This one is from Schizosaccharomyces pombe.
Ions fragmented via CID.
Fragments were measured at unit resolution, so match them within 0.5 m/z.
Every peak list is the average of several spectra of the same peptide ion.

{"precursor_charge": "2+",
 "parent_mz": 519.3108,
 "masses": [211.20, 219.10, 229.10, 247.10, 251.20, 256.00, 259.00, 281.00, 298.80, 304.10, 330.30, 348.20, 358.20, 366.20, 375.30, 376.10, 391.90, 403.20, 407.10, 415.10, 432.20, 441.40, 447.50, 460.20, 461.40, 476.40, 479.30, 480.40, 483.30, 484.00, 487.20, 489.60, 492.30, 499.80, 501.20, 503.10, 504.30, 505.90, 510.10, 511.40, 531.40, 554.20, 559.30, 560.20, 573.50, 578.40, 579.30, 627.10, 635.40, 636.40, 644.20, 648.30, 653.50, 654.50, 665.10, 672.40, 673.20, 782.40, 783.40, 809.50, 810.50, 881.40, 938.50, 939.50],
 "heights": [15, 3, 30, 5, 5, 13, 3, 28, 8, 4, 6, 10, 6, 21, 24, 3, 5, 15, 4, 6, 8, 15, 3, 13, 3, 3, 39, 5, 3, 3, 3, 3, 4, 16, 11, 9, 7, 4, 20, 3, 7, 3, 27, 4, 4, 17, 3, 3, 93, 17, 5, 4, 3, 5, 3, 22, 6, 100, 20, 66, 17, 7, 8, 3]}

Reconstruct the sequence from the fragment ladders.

Precursor record: m/z 519.3108 | charge 2+ | neutral mass 1036.607 Da.

y series, C-terminal residue first, counted from water plus a proton (19.018):
y2 229.10: +210.08 = possibly L/I + P
y3 366.20: +137.10 = H
y4 479.30: +113.10 = L/I
y5 578.40: +99.10 = V
y6 635.40: +57.00 = G
y7 782.40: +147.00 = F
y 938.50: +156.10 = possibly R, or G + V
Delta (MH+ - last y): 99.11 = V

b ions read from the N-terminal end; the starting point is a proton (1.007):
b 256.00: +254.99 = possibly R + V
b 403.20: +147.20 = F
b 460.20: +57.00 = G
b 559.30: +99.10 = V
b 672.40: +113.10 = L/I
b 809.50: +137.10 = H
From the final b ion to the full peptide (MH+, water subtracted): 210.10 = possibly L/I + P

Together the steps give V(156.10 Da)FGVLH(210.08 Da), with each open stretch written as its mass. L is written for L/I.

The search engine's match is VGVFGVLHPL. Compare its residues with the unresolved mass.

156.10: GV, 156.090 by calculation
210.08: PL, 210.137 by calculation
Total: 1036.607 Da calculated, 1036.607 Da from the precursor.

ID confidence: secure, 99%
Peak annotations: 229.10 is y2, 366.20 is y3, 479.30 is y4, 578.40 is y5, 635.40 is y6, 782.40 is y7, 441.40 is y8++, 938.50 is y9, 256.00 is b3, 403.20 is b4, 460.20 is b5, 559.30 is b6, 672.40 is b7, 809.50 is b8, 211.20 is y2-H2O, 348.20 is y3-H2O, 375.30 is a4, 510.10 is prec-H2O++, 461.40 is b5 M+1, 480.40 is y4 M+1, 560.20 is b6 M+1, 579.30 is y5 M+1, 636.40 is y6 M+1, 783.40 is y7 M+1, 810.50 is b8 M+1, 939.50 is y9 M+1